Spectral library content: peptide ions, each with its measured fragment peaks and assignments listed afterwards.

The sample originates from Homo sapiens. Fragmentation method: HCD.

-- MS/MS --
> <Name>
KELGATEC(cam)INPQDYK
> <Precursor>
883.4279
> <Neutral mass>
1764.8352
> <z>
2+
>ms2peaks
102.055=11 <imm. E> / 110.072=10 / 115.087=8 / 120.081=10 / 129.103=100 <y1-18> / 130.087=22 <y1-17> / 136.076=57 <imm. Y> / 147.113=43 <y1> / 175.119=15 / 197.130=9
201.123=12 / 203.103=10 / 215.139=17 / 225.123=9 / 226.119=11 / 231.097=10 / 238.180=12 / 240.135=26 <b2-18> / 243.134=16 / 251.104=12
258.145=13 <b2> / 259.093=22 / 260.197=34 / 293.113=24 / 310.177=40 <y2> / 341.146=31 <PQD internal> / 346.177=16 / 371.231=34 <b3> / 372.178=11 / 373.182=11
380.146=12 / 389.240=20 / 422.157=23 / 425.201=13 <y3> / 476.219=11 / 493.237=13 <b9-17(2+)> / 494.234=18 / 499.289=9 <b5> / 504.210=9 <TEC(cam)I internal> / 509.188=15
510.191=20 / 518.287=10 / 519.286=13 / 595.282=13 / 605.265=17 / 622.274=19 / 623.275=39 / 650.316=60 <y5> / 682.350=23 / 708.369=8
736.360=11 / 764.357=21 <y6> / 769.383=16 / 864.461=15 / 865.444=12 / 874.414=9 <parent-18(2+)> / 1002.501=10 <b9> / 1032.557=8 / 1037.478=11 <y8> / 1116.536=22 <b10>
1166.537=11 <y9> / 1267.556=15 <y10> / 1395.635=17 <y12> / 1508.701=12 <y13>
Confidence: 99%

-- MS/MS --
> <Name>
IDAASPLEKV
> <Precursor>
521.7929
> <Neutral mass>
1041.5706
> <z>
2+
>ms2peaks
102.056=2 <imm. E> / 115.087=5 <AA-28 internal> / 118.088=2 <y1> / 129.103=33 / 136.076=2 / 143.082=8 <AA internal> / 147.113=4 / 157.097=4 <SP-28 internal> / 157.134=6 / 159.076=8 <AS internal>
183.113=27 / 183.150=16 <PL-28 internal> / 185.092=7 <SP internal> / 187.072=12 <DA internal> / 197.129=2 / 201.124=58 <a2> / 211.145=19 <PL internal> / 212.104=2 / 221.807=6 / 229.119=100 <b2>
229.157=5 <y2-17> / 240.135=39 / 246.182=38 <y2> / 254.151=5 / 255.134=2 / 256.130=2 <ASP internal> / 258.108=10 <DAA internal> / 258.141=11 / 272.161=2 <a3> / 280.166=6 <SPL-18 internal>
293.185=4 <y5(2+)> / 298.177=10 <SPL internal> / 300.156=33 <b3> / 312.193=4 / 325.189=8 / 327.130=9 / 340.187=46 <PLE internal> / 345.141=7 <DAAS internal> / 357.213=12 <y3-18> / 369.214=2 <ASPL internal>
375.225=23 <y3> / 399.225=5 <y8-17(2+)> / 409.208=2 / 427.219=22 <SPLE internal> / 442.192=4 / 468.282=24 <PLEK internal> / 486.293=2 / 488.308=5 <y4> / 498.255=4 / 551.284=4
555.305=7 / 567.349=5 <y5-18> / 569.293=7 / 585.362=62 <y5> / 654.383=5 <y6-18> / 666.312=3 / 672.394=25 <y6> / 684.319=5 / 725.419=2 <y7-18> / 743.430=15 <y7>
796.456=5 <y8-18> / 814.468=36 <y8> / 911.486=8 <y9-18> / 929.496=45 <y9>
Confidence: 99%

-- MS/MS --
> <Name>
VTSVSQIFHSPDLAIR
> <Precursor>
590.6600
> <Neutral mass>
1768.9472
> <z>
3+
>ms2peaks
110.071=46 <imm. H> / 116.070=9 / 120.081=62 <imm. F> / 127.086=11 / 128.107=78 / 129.102=37 / 133.086=19 / 136.075=47 / 138.091=14 / 147.112=15
155.081=15 / 155.117=15 / 159.091=32 / 159.112=45 <SV-28 internal> / 169.133=11 / 173.128=100 <a2> / 175.119=65 <y1> / 183.113=29 <b2-18> / 183.149=19 / 187.086=10
187.107=31 <SV internal> / 201.123=71 <b2> / 202.082=10 / 207.112=18 / 216.097=46 <SQ internal> / 226.118=14 / 235.117=16 / 246.123=12 / 252.133=16 / 256.128=16
270.144=31 <b3-18> / 315.166=11 <VSQ internal> / 329.181=14 <SQI internal> / 384.187=12 / 402.199=10 <SVSQ internal> / 440.261=11 / 445.746=15 <y8-18(2+)> / 454.750=11 <y8(2+)> / 472.324=40 <y4> / 528.284=12 <y9(2+)>
584.824=12 <y10(2+)> / 598.332=13 / 640.344=11 <y11-17(2+)> / 656.367=11 / 662.394=11 / 681.402=11 / 683.367=9 <y12-18(2+)> / 684.404=48 <y6> / 692.370=44 <y12(2+)> / 695.345=11
741.903=18 <y13(2+)> / 771.434=80 <y7> / 776.410=11 <y14-18(2+)> / 785.422=48 <y14(2+)> / 825.466=20 / 835.943=24 <y15(2+)> / 905.484=13 / 906.496=14 / 908.491=69 <y8> / 924.529=10
956.499=14 / 1055.561=69 <y9> / 1168.633=17 <y10> / 1169.651=10
Confidence: 90%

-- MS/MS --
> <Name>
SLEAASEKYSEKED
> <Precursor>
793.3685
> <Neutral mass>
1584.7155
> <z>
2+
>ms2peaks
102.056=8 <imm. E> / 129.103=49 / 129.112=3 / 173.094=2 <EA-28 internal> / 173.129=100 <a2> / 195.113=2 / 201.088=9 <EA internal> / 201.124=74 <b2> / 240.136=11 / 245.077=19 <y2-18>
263.088=4 <y2> / 314.172=3 <LEA internal> / 330.167=42 <b3> / 341.145=4 / 345.180=3 <SEK internal> / 359.157=3 <EAAS internal> / 383.194=3 <b4-18> / 391.182=22 <y3> / 401.204=23 <b4> / 427.221=4
444.248=3 <a5> / 454.231=7 <b5-18> / 472.240=8 <b5> / 508.239=4 <SEKY internal> / 520.224=3 <y4> / 584.262=2 <y10-18(2+)> / 593.266=2 <y10(2+)> / 607.254=14 <y5> / 626.792=6 / 628.787=10 <y11(2+)>
684.303=11 <y12-18(2+)> / 689.373=14 / 693.311=23 <y12(2+)> / 713.349=2 / 717.844=9 <b13-18(2+)> / 718.343=9 <b13-17(2+)> / 726.847=29 <b13(2+)> / 749.858=5 <y13(2+)> / 750.349=3 / 770.321=13 <y6>
784.362=18 <parent-18(2+)> / 795.354=3 / 852.404=8 / 866.375=2 / 898.418=11 <y7> / 923.451=6 / 963.435=3 / 979.476=12 <b9> / 981.467=6 / 994.477=3
1027.454=8 <y8> / 1052.488=6 / 1066.501=3 <b10> / 1096.477=3 <y9-18> / 1114.494=31 <y9> / 1123.522=9 / 1167.511=3 <y10-18> / 1177.532=6 <b11-18> / 1185.530=22 <y10> / 1195.541=10 <b11>
1252.569=3 / 1256.570=18 <y11> / 1323.632=3 <b12> / 1385.610=15 <y12>
Confidence: 99%